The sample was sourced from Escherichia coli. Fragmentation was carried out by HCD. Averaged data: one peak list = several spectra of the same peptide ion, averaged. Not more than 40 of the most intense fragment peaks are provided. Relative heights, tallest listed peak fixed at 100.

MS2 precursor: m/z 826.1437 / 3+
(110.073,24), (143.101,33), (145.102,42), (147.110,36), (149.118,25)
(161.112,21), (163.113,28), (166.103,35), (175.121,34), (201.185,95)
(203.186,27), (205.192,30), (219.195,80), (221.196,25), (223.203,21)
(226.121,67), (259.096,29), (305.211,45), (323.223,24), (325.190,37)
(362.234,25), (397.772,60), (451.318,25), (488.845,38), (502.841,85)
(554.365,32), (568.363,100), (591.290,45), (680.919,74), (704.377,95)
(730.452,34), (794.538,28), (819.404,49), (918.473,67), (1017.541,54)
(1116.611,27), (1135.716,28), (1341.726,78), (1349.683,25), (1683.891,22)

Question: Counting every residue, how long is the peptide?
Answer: Length: 19 residues.

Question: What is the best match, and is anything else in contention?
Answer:
- (+304.21)-GK(+304.21)PLMPQVVVDLGSGGTGR, high, 99%

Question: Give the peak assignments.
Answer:
y1 175.12
internal-PQ 226.12
cleaved tag 305.21
internal-PQV 325.19
b1 362.23
b2^2+ 397.77
b4^2+ 502.84
b5^2+ 568.36
y7 591.29
b7^2+ 680.92
y8 704.38
b8^2+ 730.45
b2 794.54
y9 819.40
y10 918.47
y11 1017.54
y12 1116.61
b5 1135.72
y14 1341.73

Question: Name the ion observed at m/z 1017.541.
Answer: m/z: 1017.541 | Ion: y11 | Description: the last 11 residues (VVDLGSGGTGR), charge 1+